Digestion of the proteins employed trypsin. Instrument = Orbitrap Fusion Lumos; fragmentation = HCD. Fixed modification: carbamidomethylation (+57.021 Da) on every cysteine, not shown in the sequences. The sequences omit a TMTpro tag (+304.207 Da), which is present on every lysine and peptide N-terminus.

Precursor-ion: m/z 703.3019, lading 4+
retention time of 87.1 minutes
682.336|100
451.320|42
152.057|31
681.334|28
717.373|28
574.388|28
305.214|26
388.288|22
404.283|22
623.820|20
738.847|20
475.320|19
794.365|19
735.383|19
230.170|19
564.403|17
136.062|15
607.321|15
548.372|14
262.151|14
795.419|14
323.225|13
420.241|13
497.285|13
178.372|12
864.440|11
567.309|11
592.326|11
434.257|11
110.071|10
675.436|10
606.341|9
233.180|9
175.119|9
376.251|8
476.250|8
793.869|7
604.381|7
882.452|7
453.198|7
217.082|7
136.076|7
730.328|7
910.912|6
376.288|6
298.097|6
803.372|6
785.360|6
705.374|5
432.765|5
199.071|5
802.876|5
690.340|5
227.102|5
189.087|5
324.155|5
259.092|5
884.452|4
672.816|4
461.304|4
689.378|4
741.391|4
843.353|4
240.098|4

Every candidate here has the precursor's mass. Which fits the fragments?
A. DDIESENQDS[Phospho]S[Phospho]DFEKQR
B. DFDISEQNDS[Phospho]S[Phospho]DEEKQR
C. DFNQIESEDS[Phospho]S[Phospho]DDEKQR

The answer is B, DFDISEQNDS[Phospho]S[Phospho]DEEKQR.

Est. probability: 0.85
Peak identities:
m/z 175.12: y1
m/z 305.21: tag ion
m/z 420.24: b1
m/z 432.77: y4++
m/z 497.29: y5++
m/z 567.31: b2
m/z 682.34: b3
m/z 730.33: y9-H3PO4++
m/z 795.42: b4
m/z 864.44: b5-H2O
m/z 882.45: b5